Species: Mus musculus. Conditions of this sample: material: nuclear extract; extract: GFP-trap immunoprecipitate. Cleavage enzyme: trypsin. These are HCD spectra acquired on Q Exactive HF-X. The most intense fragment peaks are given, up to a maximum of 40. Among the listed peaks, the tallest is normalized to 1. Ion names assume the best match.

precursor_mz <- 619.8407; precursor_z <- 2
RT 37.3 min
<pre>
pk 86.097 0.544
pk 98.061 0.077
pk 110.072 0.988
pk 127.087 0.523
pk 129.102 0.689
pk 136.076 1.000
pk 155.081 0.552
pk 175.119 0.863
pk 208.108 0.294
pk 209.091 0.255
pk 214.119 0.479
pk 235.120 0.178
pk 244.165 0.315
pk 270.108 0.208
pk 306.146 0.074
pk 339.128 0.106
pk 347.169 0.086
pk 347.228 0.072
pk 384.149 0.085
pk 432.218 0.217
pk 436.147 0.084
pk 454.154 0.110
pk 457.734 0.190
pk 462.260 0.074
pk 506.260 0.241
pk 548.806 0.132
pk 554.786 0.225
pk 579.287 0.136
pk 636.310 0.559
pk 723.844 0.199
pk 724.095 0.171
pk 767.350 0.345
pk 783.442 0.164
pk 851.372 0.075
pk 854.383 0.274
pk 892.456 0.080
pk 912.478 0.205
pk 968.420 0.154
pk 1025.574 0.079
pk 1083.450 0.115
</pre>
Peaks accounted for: 86.10 (imm. L/I), 110.07 (imm. H), 129.10 (y1-H2O), 214.12 (b3), 347.23 (y3), 462.26 (y4), 548.81 (y10(2+)), 783.44 (y7), 892.46 (b9), 912.48 (y8), 1025.57 (y9)
Peptide call: AAALEAHLDVTK
Chance of being right: 0.99
Modified residues: none | Precursor mass error: +0.2 ppm | Explained intensity: 31% | Protein: Nuclear speckle splicing regulatory protein 1 (Nsrp1, Q5NCR9) | Neutral mass: 1237.667 Da | Stretches of unproven order: A6-L8, V10-K12
Likely interfering peptide: GPDNSMGFGAER, charge 2, m/z 619.27; its peaks: 155.08 (b2), 175.12 (y1), 270.11 (b3), 432.22 (y4), 579.29 (y5), 636.31 (y6), 767.35 (y7), 854.38 (y8), 1083.45 (y10)